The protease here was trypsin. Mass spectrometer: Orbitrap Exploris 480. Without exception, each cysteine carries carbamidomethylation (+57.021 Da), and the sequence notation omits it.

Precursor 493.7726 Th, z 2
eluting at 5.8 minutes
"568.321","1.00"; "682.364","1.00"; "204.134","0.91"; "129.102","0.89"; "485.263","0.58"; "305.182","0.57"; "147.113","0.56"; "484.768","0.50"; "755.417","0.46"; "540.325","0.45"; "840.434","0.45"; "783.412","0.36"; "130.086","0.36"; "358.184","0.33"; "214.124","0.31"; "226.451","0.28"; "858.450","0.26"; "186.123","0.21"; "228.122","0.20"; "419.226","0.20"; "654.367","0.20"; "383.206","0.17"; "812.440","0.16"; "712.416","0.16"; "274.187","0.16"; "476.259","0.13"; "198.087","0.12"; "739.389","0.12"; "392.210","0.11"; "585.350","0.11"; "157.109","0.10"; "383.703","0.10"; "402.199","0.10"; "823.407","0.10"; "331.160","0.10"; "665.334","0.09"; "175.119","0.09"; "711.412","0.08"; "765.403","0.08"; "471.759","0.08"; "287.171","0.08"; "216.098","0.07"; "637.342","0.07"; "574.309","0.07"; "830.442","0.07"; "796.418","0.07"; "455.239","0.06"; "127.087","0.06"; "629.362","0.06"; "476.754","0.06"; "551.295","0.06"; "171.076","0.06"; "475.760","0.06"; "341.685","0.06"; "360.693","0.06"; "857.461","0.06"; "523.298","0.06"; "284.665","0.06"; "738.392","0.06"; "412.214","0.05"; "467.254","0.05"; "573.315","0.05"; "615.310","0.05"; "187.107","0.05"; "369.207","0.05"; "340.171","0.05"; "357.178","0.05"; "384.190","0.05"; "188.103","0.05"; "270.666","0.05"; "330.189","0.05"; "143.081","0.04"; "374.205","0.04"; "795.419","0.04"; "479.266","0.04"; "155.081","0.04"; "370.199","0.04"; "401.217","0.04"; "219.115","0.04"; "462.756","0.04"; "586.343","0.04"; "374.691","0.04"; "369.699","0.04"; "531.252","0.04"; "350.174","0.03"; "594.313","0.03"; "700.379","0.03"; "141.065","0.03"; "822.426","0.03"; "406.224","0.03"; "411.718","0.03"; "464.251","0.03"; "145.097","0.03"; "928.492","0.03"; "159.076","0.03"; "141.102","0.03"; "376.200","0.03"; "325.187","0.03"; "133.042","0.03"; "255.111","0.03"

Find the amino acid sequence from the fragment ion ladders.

The precursor, m/z 493.7726 with charge state 2+, has neutral mass 985.531 Da.

Starting from water plus a proton (19.018), the y series reads from the C-terminus:
y1 147.113: +128.095 = K
y2 204.134: +57.021 = G
y3 305.182: +101.048 = T
y4 419.226: +114.044 = N
y6 629.362: +210.136 = a mass that would fit L/I + P
y ion 830.442: +201.080 = a mass that would fit N + S
Gap from the last y ion to MH+: 156.10 = R

b ions in order from the N-terminus, measured from a proton (1.007):
b ion 358.184: +357.177 = a gap that this step does not resolve
b ion 455.239: +97.055 = P
b ion 568.321: +113.082 = L/I
b ion 682.364: +114.043 = N
b ion 783.412: +101.048 = T
b ion 840.434: +57.022 = G
Step from the final b ion to the whole peptide (MH+ - H2O): 128.09 = K

Reading, N- to C-terminus: R{201.080}PLNTGK (unresolved stretches are given as masses). Read L as L or I.

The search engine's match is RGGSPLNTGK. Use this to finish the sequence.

The gap of 201.080 is GGS, calculated 201.075.
Its calculated mass is 985.530 Da, and the precursor gives 985.531.

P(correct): 0.99
Assigned peaks:
147.11	y1 +K
204.13	y2 +G
305.18	y3 +T
419.23	y4 +N
629.36	y6 +PL
830.44	y9 +GGS
358.18	b4
455.24	b5 +P
228.12	b5(2+)
568.32	b6 +L
284.67	b6(2+)
682.36	b7 +N
341.69	b7(2+)
783.41	b8 +T
392.21	b8(2+)
840.43	b9 +G
129.10	y1-H2O
130.09	y1-NH3
186.12	y2-H2O
187.11	y2-NH3
287.17	y3-H2O
401.22	y4-H2O
402.20	y4-NH3
340.17	b4-H2O
219.12	b5-H2O(2+)
551.30	b6-NH3
665.33	b7-NH3
765.40	b8-H2O
383.21	b8-H2O(2+)
822.43	b9-H2O
823.41	b9-NH3
411.72	b9-H2O(2+)
330.19	a4
540.33	a6
654.37	a7
755.42	a8
812.44	a9
484.77	prec-H2O(2+)
485.26	prec-NH3(2+)
141.07	TG-H2O internal
159.08	TG internal
188.10	NT-CO internal
198.09	NT-H2O internal
216.10	NT internal
325.19	PLN internal